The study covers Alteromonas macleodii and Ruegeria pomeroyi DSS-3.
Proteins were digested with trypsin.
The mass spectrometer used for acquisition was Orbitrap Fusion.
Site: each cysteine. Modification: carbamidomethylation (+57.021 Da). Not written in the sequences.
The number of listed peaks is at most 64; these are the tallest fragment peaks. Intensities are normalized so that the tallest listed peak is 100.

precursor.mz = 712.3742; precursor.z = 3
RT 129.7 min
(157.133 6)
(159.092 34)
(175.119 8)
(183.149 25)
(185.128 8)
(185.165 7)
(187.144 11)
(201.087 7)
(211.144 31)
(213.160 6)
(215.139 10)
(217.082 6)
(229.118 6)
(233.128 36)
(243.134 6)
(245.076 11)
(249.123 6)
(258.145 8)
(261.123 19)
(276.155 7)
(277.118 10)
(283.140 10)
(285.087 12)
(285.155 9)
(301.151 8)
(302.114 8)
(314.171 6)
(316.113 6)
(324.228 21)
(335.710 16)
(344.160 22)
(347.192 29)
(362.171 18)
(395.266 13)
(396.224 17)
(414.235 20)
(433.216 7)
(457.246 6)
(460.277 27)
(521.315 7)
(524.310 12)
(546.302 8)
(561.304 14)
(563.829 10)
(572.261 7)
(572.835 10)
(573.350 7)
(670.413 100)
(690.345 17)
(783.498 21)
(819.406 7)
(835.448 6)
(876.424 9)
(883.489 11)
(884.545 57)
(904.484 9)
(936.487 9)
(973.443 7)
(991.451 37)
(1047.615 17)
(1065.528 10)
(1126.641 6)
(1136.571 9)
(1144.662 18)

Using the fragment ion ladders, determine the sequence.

The neutral mass of the precursor (m/z 712.3742, 3+) is 2134.101 Da.

y ladder, read from the C-terminal end, beginning with water plus a proton (19.018):
y2 276.155: +257.137 = a gap, perhaps E + K, or R + T
y3 347.192: +71.037 = A
y4 460.277: +113.085 = L/I
y6 670.413: +210.136 = a gap, perhaps L/I + P
y7 783.498: +113.085 = L/I
y8 884.545: +101.047 = T
y9 1047.615: +163.070 = Y
y10 1144.662: +97.047 = P
Last y ion to MH+: 990.45 = a stretch that the mass alone does not identify

b series | from N-terminus | start H+ (1.007):
b ion 301.151: +300.144 = a stretch that the mass alone does not identify
b ion 414.235: +113.084 = L/I
b ion 561.304: +147.069 = F
b ion 690.345: +129.041 = E
b ion 876.424: +186.079 = W
b ion 991.451: +115.027 = D

From these steps alone: <300.144>LFEWDPYTL<210.136>LA<257.137>. L = Leu or Ile.

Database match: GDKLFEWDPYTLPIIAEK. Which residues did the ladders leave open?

Gap 300.144 -> GDK (300.143)
Gap 210.136 -> PI (210.137)
Gap 257.137 -> EK (257.138)
Its calculated mass is 2134.099 Da, and the precursor gives 2134.101.

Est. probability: 99%
Assignments: internal IA-CO 157.133, immonium W 159.092, internal LP-CO 183.149, internal IA 185.128, internal TL-CO 187.144, internal AE 201.087, internal LP 211.144, internal TL 215.139, internal PY-CO 233.128, internal FE-CO 249.123, y2-H2O 258.145, internal PY 261.123, y2 276.155, internal FE 277.118, b3-H2O 283.140, b3 301.151, internal WD 302.114, internal IAE 314.171, internal LPI 324.228, y6^2 335.710, internal PYT-H2O 344.160, y3 347.192, internal PYT 362.171, internal PIIA 395.266, b4-H2O 396.224, b4 414.235, y4 460.277, y9^2 524.310, b5 561.304, y10-H2O^2 563.829, y10^2 572.835, y6 670.413, b6 690.345, y7 783.498, b7 876.424, y8 884.545, b8-H2O 973.443, b8 991.451, y9 1047.615, y10-H2O 1126.641, y10 1144.662
Probable second peptide in the scan: LVVKADDAAIDEALGNLAETAQDFKAR, 4+, precursor 711.87. Ions: y1 175.119, b2 213.160, y7 835.448, b9 883.489, y8 936.487, y9 1065.528, y10 1136.571